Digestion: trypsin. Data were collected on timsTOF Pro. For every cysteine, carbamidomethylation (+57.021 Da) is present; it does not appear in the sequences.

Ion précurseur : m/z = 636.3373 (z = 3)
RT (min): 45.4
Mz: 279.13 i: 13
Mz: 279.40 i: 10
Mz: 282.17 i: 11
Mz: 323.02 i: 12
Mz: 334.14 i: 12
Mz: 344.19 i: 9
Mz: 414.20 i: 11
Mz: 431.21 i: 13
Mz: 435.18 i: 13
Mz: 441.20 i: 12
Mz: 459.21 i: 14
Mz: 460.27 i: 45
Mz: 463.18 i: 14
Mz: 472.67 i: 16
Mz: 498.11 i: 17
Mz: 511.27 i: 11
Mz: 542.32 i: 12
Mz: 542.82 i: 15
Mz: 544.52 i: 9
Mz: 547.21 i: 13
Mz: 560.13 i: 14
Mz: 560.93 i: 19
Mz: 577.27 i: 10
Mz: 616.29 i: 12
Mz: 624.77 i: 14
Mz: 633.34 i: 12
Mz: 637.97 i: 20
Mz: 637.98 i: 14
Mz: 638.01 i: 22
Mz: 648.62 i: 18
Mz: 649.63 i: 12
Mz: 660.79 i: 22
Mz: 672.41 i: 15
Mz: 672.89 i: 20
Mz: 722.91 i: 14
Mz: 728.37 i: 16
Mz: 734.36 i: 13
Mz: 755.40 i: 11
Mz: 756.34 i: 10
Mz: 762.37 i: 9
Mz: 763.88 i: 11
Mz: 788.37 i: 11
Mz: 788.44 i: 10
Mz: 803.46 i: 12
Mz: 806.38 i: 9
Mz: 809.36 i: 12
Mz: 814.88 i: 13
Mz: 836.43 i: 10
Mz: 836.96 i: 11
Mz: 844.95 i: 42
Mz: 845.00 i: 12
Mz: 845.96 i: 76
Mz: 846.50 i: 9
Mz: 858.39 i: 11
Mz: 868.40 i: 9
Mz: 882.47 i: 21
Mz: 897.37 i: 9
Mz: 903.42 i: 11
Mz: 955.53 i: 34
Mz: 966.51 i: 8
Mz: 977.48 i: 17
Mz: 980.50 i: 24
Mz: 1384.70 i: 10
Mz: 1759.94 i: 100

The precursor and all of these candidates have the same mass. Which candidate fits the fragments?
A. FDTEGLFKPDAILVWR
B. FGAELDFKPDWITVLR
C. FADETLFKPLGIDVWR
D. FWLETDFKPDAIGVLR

FADETLFKPLGIDVWR, option C.

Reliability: firm, 99%
Fragment assignments:
- 460.27: y3+
- 955.53: y8+
- 542.32: y9++
- 672.41: y11++
- 722.91: y12++
- 844.95: y14++
- 1759.94: y15+
- 334.14: b3+
- 463.18: b4+
- 728.37: y6-NH3+
- 836.43: y14-NH3++
- 806.38: b7-H2O+
- 435.18: a4+
- 459.21: internal DETL
- 542.82: y9++ 13C